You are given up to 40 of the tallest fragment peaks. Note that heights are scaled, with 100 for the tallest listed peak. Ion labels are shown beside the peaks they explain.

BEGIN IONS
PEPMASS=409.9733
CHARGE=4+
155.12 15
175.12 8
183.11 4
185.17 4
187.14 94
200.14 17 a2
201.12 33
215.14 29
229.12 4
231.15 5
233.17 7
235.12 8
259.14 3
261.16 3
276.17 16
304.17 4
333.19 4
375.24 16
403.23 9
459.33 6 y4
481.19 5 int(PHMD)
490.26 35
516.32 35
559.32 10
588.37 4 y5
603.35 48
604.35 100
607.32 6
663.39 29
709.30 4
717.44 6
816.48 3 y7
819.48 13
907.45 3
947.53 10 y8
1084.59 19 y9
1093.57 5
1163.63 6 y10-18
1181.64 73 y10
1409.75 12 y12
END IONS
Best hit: (+57.02)-AVDIPHMDIEALKK
Estimated confidence: 70%
Observed mass: 1635.864 Da

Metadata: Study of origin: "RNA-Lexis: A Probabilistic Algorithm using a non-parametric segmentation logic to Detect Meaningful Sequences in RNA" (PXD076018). Organism of origin: Homo sapiens. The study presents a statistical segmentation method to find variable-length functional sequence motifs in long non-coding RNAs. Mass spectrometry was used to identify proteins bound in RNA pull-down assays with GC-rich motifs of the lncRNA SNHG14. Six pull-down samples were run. Digestion enzyme: trypsin. What were the spectra measured on? Orbitrap Exploris 480. Processing: isotope clusters collapsed and converted to charge 1; other peaks left as measured.